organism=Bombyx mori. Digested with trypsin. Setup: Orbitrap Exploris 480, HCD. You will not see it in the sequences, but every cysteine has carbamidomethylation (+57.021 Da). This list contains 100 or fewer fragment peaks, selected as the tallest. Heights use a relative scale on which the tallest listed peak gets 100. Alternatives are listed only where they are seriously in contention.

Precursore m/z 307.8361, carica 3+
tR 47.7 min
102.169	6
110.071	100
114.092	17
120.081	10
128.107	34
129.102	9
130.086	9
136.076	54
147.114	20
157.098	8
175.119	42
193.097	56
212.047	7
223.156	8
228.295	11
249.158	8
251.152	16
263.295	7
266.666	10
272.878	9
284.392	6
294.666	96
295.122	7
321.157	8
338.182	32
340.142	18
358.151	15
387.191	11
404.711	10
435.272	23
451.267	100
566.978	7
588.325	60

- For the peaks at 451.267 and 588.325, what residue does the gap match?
  The distance between the peaks is 137.058, which fits the residue mass of histidine (H), 137.059.

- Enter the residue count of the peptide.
  7 amino acid residues.

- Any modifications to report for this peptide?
  Modifications to report: none.

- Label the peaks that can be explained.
  110.071  Imm-H
136.076  Imm-Y
175.119  y1
223.156  HL-CO internal
251.152  HL internal
294.666  y4++
321.157  y2-NH3
338.182  y2
358.151  GYH internal
404.711  y6++
451.267  y3
588.325  y4

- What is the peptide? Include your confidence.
  IGYHLYR - 99%